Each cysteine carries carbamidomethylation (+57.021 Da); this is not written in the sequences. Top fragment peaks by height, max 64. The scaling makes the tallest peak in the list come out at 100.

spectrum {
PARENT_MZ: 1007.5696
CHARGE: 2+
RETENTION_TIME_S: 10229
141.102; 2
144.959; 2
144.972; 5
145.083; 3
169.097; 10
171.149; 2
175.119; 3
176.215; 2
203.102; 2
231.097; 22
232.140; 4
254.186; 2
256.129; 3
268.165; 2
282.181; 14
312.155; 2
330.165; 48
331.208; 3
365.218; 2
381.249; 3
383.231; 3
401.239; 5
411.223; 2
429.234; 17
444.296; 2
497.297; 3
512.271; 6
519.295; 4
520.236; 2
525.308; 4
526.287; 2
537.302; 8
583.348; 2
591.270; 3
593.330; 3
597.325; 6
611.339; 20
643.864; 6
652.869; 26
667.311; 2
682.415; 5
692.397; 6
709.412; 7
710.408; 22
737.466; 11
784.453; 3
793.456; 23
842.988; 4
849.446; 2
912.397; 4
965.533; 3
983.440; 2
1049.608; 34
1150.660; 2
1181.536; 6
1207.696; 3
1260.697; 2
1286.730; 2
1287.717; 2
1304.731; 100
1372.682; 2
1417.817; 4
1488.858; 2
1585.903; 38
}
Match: TEVVPALPGTPGGTPPVIVGR, high
Mods: none
Calculated monoisotopic mass: 2013.1259 Da
Precursor mass error: -0.6 ppm
Matched intensity: 84%
Backbone bonds with an ion: 13 of 20
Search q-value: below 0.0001
Observed mass: 2013.125 Da
Order taken from the database: T1-E2, P8-G9, P11-T14, P15-V17
Marked peaks:
| m/z | ion |
|---|---|
| 141.102 | internal PA-CO |
| 169.097 | internal PA |
| 175.119 | y1 |
| 203.102 | a2 |
| 231.097 | b2 |
| 232.140 | y2 |
| 256.129 | internal PGT |
| 268.165 | internal VPA |
| 282.181 | internal PAL |
| 312.155 | b3-H2O |
| 330.165 | b3 |
| 331.208 | y3 |
| 381.249 | internal VPAL |
| 401.239 | a4 |
| 411.223 | b4-H2O |
| 429.234 | b4 |
| 444.296 | y4 |
| 525.308 | y11 2+ |
| 526.287 | b5 |
| 537.302 | internal PALPGT |
| 597.325 | b6 |
| 643.864 | y14-H2O 2+ |
| 652.869 | y14 2+ |
| 682.415 | a7 |
| 692.397 | b7-H2O |
| 709.412 | y15 2+ |
| 710.408 | b7 |
| 737.466 | y7 |
| 784.453 | y17-H2O 2+ |
| 793.456 | y17 2+ |
| 842.988 | y18 2+ |
| 965.533 | b10 |
| 1049.608 | y11 |
| 1150.660 | y12 |
| 1286.730 | y14-H2O |
| 1304.731 | y14 |
| 1417.817 | y15 |
| 1488.858 | y16 |
| 1585.903 | y17 |

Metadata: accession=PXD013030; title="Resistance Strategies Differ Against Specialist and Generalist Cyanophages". Sample details: organism: Synechococcus; treatment: cyanophage infection. Protease used: trypsin. MS2 spectra: HCD, acquired on Q Exactive.